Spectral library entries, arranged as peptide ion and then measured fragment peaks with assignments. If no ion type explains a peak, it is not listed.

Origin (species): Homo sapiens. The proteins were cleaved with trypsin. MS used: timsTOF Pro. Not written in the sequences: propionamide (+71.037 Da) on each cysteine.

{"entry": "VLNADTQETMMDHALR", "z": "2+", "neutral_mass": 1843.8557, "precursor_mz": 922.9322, "mass_to_charge": [213.160, 327.208, 359.244, 398.240, 496.301, 513.269, 596.301, 597.282, 611.324, 614.326, 724.374, 742.370, 759.841, 816.854, 864.888, 873.402, 974.448, 1103.502, 1214.547, 1231.554, 1332.615, 1447.636, 1500.656, 1615.701, 1632.724, 1844.859], "intensity": [1, 3, 4, 3, 5, 4, 2, 1, 9, 6, 2, 12, 2, 2, 3, 7, 10, 7, 2, 2, 4, 7, 4, 2, 8, 100], "assignment": ["b2", "b3", "y3", "b4", "y4", "b5", "b6-H2O", "b6-NH3", "y5", "b6", "b7-H2O", "b7", "y13^2", "y14^2", "y15-NH3^2", "y7", "y8", "b10", "y10-NH3", "y10", "y11", "y12", "y13-H2O", "y14-NH3", "y14", "precursor"]}
Probability correct: 0.99

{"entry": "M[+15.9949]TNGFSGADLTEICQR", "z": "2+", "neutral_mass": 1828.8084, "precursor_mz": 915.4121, "mass_to_charge": [477.225, 590.299, 637.233, 719.351, 820.403, 933.475, 993.393, 1048.511, 1119.546, 1176.566, 1263.597], "intensity": [69, 31, 37, 61, 54, 75, 24, 60, 24, 100, 82], "assignment": ["y3", "y4", "b6-NH3", "y5", "y6", "y7", "b10-NH3", "y8", "y9", "y10", "y11"]}
Probability correct: 0.99